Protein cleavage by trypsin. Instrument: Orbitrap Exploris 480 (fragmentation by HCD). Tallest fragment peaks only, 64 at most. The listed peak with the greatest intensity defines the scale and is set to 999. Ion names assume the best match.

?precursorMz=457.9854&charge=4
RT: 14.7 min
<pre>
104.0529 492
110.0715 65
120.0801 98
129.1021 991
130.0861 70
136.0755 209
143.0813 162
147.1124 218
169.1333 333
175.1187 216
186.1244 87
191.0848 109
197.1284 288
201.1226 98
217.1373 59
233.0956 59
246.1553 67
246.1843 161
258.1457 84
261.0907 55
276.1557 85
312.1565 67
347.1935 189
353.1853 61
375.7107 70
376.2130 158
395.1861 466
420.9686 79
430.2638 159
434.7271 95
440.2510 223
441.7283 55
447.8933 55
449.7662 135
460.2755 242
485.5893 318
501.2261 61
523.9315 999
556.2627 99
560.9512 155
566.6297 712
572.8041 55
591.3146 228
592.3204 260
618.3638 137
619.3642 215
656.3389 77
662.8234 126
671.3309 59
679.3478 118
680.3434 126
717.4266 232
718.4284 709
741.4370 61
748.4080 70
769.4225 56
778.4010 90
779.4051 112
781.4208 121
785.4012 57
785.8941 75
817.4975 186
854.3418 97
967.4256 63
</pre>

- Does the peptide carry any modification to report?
  None to report.

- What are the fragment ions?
  104.0529: M immonium | 175.1187: y1 | 395.1861: y6^2 | 447.8933: y11^3 | 485.5893: y12^3 | 501.2261: y8^2 | 523.9315: y13^3 | 566.6297: y14^3 | 662.8234: y11-17^2 | 671.3309: y11^2

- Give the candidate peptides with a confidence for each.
    MKDLALRPDCPERER (prob. 99%)